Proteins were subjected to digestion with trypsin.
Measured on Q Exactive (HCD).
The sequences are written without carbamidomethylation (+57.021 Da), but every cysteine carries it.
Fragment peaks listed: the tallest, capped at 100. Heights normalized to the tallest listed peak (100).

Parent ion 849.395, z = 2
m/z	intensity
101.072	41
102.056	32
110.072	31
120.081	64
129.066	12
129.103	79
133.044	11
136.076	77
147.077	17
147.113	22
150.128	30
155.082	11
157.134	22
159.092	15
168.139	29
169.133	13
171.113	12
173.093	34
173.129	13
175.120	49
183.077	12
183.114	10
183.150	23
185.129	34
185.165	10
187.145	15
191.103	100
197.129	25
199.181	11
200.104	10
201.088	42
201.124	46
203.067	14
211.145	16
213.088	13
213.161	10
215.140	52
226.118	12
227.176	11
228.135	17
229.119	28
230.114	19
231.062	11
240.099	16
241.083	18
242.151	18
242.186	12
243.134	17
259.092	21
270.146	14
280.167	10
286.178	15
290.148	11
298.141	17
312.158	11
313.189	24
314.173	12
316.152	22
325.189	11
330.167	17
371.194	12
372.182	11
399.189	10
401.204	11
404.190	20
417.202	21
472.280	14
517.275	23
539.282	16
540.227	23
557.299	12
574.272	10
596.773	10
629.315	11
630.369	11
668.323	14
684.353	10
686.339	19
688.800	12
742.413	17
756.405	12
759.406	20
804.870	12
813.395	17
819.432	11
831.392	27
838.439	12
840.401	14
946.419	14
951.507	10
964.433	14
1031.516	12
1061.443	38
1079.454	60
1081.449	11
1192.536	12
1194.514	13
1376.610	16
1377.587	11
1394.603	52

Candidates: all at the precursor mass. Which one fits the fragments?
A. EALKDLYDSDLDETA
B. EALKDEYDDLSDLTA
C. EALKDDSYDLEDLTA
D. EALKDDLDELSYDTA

Final answer: B, EALKDEYDDLSDLTA. Matched ions (b and y): 5 for A, 12 for B, 6 for C and 5 for D.

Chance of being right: 99%
Peak annotations: 191.103 [y(2)]; 201.088 [b(2)]; 314.173 [b(3)]; 557.299 [b(5)]; 686.339 [b(6)]; 964.433 [b(8)]; 1079.454 [b(9)]; 540.227 [b(9)++]; 1192.536 [b(10)]; 596.773 [b(10)++]; 1394.603 [b(12)]; 804.870 [b(14)++]; 401.204 [y(4)-H2O]; 183.077 [b(2)-H2O]; 539.282 [b(5)-H2O]; 668.323 [b(6)-H2O]; 831.392 [b(7)-H2O]; 946.419 [b(8)-H2O]; 1061.443 [b(9)-H2O]; 1377.587 [b(12)-NH3]; 688.800 [b(12)-H2O++]; 102.056 [a(1)]; 173.093 [a(2)]; 286.178 [a(3)]; 298.141 [internal DLS-H2O]; 312.158 [internal DLT-H2O]; 316.152 [internal DLS]; 330.167 [internal DLT]; 417.202 [internal SDLT]; 136.076 [immonium Y]